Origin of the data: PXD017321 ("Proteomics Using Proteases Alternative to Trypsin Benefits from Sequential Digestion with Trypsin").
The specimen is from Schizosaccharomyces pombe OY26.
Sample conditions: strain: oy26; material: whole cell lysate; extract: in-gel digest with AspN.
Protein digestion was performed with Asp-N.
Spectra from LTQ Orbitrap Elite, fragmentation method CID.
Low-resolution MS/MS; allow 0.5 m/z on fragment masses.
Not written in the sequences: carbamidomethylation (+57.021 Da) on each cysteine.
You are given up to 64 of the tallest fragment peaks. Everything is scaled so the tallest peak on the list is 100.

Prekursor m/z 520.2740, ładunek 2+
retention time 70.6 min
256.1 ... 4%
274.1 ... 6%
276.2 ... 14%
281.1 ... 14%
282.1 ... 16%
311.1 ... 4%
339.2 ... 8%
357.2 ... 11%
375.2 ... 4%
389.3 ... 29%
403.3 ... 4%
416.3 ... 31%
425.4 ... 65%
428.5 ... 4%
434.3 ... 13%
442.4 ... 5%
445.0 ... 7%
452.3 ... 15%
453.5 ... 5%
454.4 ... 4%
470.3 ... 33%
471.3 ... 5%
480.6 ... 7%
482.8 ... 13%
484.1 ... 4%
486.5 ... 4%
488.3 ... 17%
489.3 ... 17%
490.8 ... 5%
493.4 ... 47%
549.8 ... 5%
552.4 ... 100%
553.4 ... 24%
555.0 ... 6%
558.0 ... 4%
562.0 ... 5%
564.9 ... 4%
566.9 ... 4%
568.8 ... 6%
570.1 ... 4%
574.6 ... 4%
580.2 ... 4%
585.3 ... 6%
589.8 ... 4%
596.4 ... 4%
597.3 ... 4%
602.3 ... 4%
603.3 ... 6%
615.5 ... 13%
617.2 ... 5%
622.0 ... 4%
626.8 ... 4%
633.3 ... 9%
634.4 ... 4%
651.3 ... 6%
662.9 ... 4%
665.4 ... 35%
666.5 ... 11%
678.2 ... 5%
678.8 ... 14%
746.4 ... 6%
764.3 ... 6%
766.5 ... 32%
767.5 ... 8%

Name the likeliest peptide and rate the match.
DGTTLYLTR (0.99)

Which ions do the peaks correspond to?
b(3)-18 256.1 | b(3) 274.1 | y(2) 276.2 | b(4)-18 357.2 | b(4) 375.2 | y(3) 389.3 | y(7)^2 434.3 | b(5)-18 470.3 | b(5)-18 isotope 471.3 | b(5) 488.3 | y(4) 552.4 | y(4) isotope 553.4 | b(6)-18 633.3 | b(6)-18 isotope 634.4 | b(6) 651.3 | y(5) 665.4 | y(5) isotope 666.5 | b(7)-18 746.4 | b(7) 764.3 | y(6) 766.5 | y(6) isotope 767.5

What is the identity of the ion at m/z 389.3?
m/z 389.3, ion y(3), the last 3 residues (LTR), charge 1+.